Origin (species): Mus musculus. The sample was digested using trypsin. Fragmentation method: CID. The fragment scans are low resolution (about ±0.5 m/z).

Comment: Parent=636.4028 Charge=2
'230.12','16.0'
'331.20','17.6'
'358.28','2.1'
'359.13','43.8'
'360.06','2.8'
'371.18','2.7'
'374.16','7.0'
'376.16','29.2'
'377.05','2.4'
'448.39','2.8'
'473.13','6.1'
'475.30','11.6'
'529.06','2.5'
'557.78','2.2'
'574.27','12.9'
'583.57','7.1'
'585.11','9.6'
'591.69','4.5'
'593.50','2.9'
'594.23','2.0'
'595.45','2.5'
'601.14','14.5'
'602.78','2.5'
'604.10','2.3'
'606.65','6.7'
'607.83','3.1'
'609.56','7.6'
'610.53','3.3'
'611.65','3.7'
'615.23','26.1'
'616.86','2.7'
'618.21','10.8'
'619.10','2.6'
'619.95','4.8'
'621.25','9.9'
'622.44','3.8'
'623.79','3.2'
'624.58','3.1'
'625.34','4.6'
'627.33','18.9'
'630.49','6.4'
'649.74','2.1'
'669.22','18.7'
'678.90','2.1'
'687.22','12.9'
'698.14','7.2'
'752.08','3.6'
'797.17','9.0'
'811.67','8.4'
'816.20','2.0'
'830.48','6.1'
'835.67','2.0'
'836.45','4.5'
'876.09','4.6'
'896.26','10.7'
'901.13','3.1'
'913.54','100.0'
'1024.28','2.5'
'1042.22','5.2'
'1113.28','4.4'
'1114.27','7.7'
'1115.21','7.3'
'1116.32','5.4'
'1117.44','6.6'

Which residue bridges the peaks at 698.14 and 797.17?
They sit 99.03 apart, and that matches valine (V) (residue mass 99.07).

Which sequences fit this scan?
[TMT6plex]-EPEIVVK[TMT6plex] (confidence 0.99)

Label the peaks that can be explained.
mz,ion
331.20,a1
359.13,b1
360.06,b1 isotope
376.16,y1
377.05,y1 isotope
475.30,y2
574.27,y3
585.11,b3
627.33,prec-H2O^2+
687.22,y4
698.14,b4
797.17,b5
896.26,b6
913.54,y6

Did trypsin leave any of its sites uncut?
It has none.

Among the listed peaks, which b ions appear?
b1, b3, b4, b5 and b6.

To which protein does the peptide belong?
G protein-regulated inducer of neurite outgrowth 3 (Gprin3, Q8BWS5), residues 481 to 487.

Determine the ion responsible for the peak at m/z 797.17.
Ion b5 is the peak at m/z 797.17: the first 5 residues (EPEIV), charge 1+.